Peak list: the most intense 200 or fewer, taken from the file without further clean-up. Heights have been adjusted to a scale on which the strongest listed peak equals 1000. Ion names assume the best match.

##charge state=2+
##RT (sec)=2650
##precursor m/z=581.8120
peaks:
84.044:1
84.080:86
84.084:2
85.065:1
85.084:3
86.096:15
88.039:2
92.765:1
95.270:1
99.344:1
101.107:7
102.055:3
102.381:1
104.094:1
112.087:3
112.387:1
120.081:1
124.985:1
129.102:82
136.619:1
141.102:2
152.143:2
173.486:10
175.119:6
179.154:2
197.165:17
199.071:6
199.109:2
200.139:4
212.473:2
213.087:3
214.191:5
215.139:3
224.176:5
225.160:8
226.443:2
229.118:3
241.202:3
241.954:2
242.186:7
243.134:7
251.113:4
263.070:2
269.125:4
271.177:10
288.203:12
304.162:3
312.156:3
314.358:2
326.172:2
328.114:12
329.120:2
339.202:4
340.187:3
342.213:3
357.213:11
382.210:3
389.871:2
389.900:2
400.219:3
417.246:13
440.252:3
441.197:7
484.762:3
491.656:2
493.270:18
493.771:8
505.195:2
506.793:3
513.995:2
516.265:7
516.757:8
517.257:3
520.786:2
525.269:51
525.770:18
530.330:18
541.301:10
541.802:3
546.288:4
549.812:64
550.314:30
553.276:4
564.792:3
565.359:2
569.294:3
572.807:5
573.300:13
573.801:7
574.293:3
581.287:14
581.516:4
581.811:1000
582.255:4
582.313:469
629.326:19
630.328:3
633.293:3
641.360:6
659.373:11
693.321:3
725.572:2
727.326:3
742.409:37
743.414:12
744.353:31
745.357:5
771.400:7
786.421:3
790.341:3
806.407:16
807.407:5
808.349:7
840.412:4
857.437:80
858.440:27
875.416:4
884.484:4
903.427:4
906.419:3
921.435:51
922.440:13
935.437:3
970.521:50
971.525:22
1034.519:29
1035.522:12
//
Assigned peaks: 288.203 y2 +RI | 417.246 y3 +E | 530.330 y4 +I | 659.373 y5 +E | 806.407 y6 +M[+15.9949] | 921.435 y7 +D | 1034.519 y8 +L | 242.186 b2 +KL | 357.213 b3 +D | 633.293 b5 +M[+15.9949]E | 875.416 b7 +IE | 516.265 b8(2+) +R | 271.177 y2-NH3 | 400.219 y3-NH3 | 641.360 y5-H2O | 742.409 y6-CH4SO | 857.437 y7-CH4SO | 903.427 y7-H2O | 970.521 y8-CH4SO | 224.176 b2-H2O | 225.160 b2-NH3 | 339.202 b3-H2O | 340.187 b3-NH3 | 440.252 b4-CH4SO | 569.294 b5-CH4SO | 101.107 a1 | 214.191 a2 | 549.812 precursor-CH4SO(2+) | 572.807 precursor-H2O(2+) | 573.300 precursor-NH3(2+) | 581.811 precursor(2+) | 505.195 LDM[+15.9949]E internal | 84.044 imm E-H2O | 84.080 imm K-NH3 | 86.096 imm L/I | 88.039 imm D | 102.055 imm E | 112.087 imm R-NH3 | 85.084 imm K-NH3 isotope | 550.314 precursor-CH4SO(2+) isotope | 573.801 precursor-NH3(2+) isotope | 582.313 precursor(2+) isotope | 743.414 y6-CH4SO isotope | 807.407 y6 isotope | 858.440 y7-CH4SO isotope | 922.440 y7 isotope | 971.525 y8-CH4SO isotope | 1035.522 y8 isotope
Likeliest peptide: KLDM[+15.9949]EIERI (firm)
Calculated monoisotopic mass: 1161.6064 Da | Source protein: Cytoplasmic dynein 1 heavy chain 1 (DYNC1H1, Q14204) | Location: 902-910 | Organism: Homo sapiens | Measured neutral mass: 1161.609 Da

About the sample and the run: Sample organism: Homo sapiens. Experimental condition: run type: fraction series; strain: SK-N-MC expressing HLA-A*02:01; material: cells; health: Ewing sarcoma; treatment: interferon gamma; dose: 100 IU/mL; time: 24 h; extract: HLA class I peptides (bb7.2 immunoprecipitation); fraction: 2. Protease treatment was omitted before the peptides were measured. Acquired on Orbitrap Fusion with HCD.